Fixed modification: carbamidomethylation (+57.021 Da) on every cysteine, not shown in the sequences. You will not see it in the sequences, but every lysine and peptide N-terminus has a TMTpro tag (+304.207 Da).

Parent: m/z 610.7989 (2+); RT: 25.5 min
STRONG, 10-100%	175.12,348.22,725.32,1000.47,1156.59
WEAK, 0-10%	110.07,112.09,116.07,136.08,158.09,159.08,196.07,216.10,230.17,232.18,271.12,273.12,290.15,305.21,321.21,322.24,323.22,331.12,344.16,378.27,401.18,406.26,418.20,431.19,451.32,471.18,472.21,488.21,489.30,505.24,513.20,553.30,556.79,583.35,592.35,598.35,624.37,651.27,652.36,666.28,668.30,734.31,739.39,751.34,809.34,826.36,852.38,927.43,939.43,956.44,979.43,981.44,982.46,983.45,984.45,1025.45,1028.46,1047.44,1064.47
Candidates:
1. TM(+15.99)YSQDR	0.99
Mods: oxidation on M2; Molecular formula: C44[13C]7H82N12[15N]2O18S; Intensity explained: 24%; Cleavages seen: 6 of 6; Source protein: Small ribosomal subunit protein mS22 (Mrps22, Q9CXW2); Protein positions: 216-222; Order not fixed by the main ion series: none
Fragment annotation: R-NH3 immonium 112.09 | Y immonium 136.08 | y1-NH3 158.09 | y1 175.12 | y2-NH3 273.12 | y2 290.15 | tag ion 305.21 | a1 378.27 | y3-NH3 401.18 | b1 406.26 | y3 418.20 | y4-NH3 488.21 | b2-CH4SO 489.30 | y4 505.24 | b2 553.30 | y5-NH3 651.27 | b3-CH4SO 652.36 | y5 668.30 | b4-CH4SO 739.39 | y6-CH4SO 751.34 | b6-H2O 1028.46

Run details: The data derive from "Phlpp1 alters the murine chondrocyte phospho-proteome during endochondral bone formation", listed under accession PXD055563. The analysed material came from Mus musculus. Sample details: material: chondrocytes; extract: total protein (unenriched); fraction: 05. The digesting enzyme was trypsin. Acquired on Orbitrap Fusion Lumos.